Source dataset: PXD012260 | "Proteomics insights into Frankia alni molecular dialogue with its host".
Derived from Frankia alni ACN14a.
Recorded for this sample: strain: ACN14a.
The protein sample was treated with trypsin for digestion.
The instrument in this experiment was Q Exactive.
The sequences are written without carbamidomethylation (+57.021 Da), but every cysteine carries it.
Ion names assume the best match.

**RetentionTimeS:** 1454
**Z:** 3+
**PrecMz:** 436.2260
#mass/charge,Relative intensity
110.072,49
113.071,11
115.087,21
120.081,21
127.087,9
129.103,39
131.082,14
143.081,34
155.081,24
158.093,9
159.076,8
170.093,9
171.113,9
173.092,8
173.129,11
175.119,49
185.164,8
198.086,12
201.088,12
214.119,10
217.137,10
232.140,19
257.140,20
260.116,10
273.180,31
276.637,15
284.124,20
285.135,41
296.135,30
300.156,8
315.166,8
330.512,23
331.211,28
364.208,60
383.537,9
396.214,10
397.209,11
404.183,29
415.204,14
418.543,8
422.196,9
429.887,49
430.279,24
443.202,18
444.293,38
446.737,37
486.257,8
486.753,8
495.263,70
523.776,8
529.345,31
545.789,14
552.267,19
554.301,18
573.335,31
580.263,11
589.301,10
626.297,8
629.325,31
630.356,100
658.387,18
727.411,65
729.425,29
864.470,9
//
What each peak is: 630.356 = y6 | 727.411 = y7 | 364.208 = y7^2 | 110.072 = Imm-H | 175.119 = y1 | 444.293 = y4 | 573.335 = y5 | 296.135 = b3 | 331.211 = y3 | 120.081 = Imm-F | 284.124 = PGE internal | 552.267 = a5 | 232.140 = y2 | 443.202 = b4 | 131.082 = a2 | 580.263 = b5 | 397.209 = PGEL internal | 864.470 = y8 | 422.196 = HFH internal | 383.537 = y10^3 | 158.093 = y1-NH3 | 159.076 = b2 | 300.156 = GEL internal
Best candidate: GTHFHPGELVGR
Posterior probability: 0.99
Elemental formula: C58H87N19O16 | Mass error: -1.3 ppm | Matched intensity: 44% | Species: Frankia alni | Precursor neutral mass: 1305.656 Da | Residues the ladder does not order: G1-T2